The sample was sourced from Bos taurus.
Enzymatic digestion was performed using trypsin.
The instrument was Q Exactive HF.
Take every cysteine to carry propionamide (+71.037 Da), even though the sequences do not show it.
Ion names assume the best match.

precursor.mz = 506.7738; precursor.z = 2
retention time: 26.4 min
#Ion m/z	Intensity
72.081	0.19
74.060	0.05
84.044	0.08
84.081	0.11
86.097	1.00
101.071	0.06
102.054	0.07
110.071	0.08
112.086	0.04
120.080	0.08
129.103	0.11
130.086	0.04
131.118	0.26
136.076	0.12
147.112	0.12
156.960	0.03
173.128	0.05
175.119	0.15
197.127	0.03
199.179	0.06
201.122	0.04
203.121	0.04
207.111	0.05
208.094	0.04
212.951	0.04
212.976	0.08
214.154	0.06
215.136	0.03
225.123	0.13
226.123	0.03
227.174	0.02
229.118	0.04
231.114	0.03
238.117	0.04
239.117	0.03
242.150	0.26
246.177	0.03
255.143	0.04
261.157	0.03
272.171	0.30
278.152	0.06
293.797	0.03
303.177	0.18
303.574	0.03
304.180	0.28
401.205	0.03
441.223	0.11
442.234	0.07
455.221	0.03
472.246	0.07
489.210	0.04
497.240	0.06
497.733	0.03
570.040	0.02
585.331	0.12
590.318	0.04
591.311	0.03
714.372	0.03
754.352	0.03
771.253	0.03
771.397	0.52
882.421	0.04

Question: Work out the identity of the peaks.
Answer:
175.12 y1 +R
272.17 y2 +P
472.25 y4 +AE
585.33 y5 +L
714.37 y6 +E
771.40 y7 +G
242.15 b2 +LQ
255.14 y2-NH3
455.22 y4-NH3
882.42 y8-NH3
441.22 y8-H2O^2
225.12 b2-NH3
214.15 a2
84.04 imm E-H2O
86.10 imm L/I
101.07 imm Q
102.05 imm E
112.09 imm R-NH3

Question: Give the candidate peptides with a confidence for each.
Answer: LQGELAEPR
Reliability: 0.99
Not ruled out: none

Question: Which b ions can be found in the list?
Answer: b2.